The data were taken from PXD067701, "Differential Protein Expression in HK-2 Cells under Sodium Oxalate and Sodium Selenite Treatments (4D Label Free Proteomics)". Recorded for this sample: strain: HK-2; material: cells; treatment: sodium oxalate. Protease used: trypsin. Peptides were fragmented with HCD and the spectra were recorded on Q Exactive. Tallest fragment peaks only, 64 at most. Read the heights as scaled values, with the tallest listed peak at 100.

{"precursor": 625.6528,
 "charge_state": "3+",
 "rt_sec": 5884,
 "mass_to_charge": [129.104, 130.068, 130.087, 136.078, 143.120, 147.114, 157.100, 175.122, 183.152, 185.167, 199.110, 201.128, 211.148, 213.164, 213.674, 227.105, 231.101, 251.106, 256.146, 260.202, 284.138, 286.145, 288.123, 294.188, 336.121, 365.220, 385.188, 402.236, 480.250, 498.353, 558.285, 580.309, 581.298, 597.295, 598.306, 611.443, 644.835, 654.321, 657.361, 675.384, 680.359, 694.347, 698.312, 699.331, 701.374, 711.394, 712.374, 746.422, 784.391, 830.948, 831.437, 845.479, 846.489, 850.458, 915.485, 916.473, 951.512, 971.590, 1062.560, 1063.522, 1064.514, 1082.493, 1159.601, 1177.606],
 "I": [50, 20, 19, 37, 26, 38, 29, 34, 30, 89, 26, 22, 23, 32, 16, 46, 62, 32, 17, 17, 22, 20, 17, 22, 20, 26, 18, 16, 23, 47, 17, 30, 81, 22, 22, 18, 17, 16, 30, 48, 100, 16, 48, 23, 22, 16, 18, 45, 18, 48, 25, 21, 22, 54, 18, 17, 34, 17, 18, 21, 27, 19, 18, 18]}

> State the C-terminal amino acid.
K (lysine).

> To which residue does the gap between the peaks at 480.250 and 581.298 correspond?
A residue mass of 101.048, that of threonine (T), matches the observed gap of 101.048.

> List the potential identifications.
SPEPWTPETGLVTDAFK (99%)

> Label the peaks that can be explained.
147.114 (y1), 365.220 (y3), 480.250 (y4), 581.298 (y5), 680.359 (y6), 850.458 (y8), 951.512 (y9), 1177.606 (y11), 698.312 (b6), 1082.493 (b10), 129.104 (y1-H2O), 130.087 (y1-NH3), 1062.560 (y10-H2O), 1063.522 (y10-NH3), 1159.601 (y11-H2O), 580.309 (y11-H2O^2), 286.145 (a3), 385.188 (int PWT)

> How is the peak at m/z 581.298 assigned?
Identity of m/z 581.298: y5 - the last 5 residues (TDAFK), charge 1+.